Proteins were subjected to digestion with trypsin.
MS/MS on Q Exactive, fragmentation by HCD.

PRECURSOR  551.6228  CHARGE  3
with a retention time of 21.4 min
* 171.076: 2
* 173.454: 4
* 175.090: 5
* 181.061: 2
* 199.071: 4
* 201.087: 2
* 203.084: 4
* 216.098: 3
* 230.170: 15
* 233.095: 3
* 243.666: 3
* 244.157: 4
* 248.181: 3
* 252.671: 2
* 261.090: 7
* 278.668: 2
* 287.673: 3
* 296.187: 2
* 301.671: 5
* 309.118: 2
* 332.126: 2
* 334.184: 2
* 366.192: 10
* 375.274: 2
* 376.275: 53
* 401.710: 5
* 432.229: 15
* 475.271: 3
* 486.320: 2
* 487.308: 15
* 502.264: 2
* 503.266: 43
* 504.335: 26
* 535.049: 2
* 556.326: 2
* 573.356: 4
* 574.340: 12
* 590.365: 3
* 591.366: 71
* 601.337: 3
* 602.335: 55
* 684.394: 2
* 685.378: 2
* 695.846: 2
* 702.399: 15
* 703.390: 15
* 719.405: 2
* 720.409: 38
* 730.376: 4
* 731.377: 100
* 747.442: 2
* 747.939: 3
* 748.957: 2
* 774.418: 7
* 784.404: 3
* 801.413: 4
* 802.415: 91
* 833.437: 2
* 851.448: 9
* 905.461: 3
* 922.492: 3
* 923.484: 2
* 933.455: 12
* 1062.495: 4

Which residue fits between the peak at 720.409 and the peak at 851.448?
Observed difference: 131.039. Matching residue: methionine (M). Residue mass: 131.040.

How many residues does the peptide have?
The peptide has 11 residues.

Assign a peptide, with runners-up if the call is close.
[TMT6plex]-SDAVEAMESQK[TMT6plex]
Chance of being right: 0.99
Alternatives: none close

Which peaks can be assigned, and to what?
  175.090 internal AM-CO
  201.087 internal EA
  203.084 internal AM
  216.098 internal SQ
  230.170 tag ion
  233.095 internal ME-CO
  244.157 y2-NH3++
  252.671 y2++
  261.090 internal ME
  287.673 y3-NH3++
  296.187 y3++
  332.126 internal EAM
  376.275 y1
  432.229 b2
  475.271 a3
  486.320 y2-H2O
  487.308 y2-NH3
  503.266 b3
  504.335 y2
  573.356 y3-H2O
  574.340 y3-NH3
  591.366 y3
  602.335 b4
  702.399 y4-H2O
  720.409 y4
  731.377 b5
  774.418 a6
  784.404 b6-H2O
  802.415 b6
  833.437 y5-H2O
  851.448 y5
  905.461 y6-NH3
  922.492 y6
  933.455 b7
  1062.495 b8

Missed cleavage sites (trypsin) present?
Zero.

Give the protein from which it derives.
Probable ATP synthase 24 kDa subunit, mitochondrial (At2g21870, Q9SJ12), residues 208 to 218; number of other genes with the same peptide: 3.

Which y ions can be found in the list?
y1, y2, y3, y4, y5 and y6.

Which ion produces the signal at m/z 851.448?
The ion y5 accounts for m/z 851.448: the last 5 residues (MESQK), charge 1+.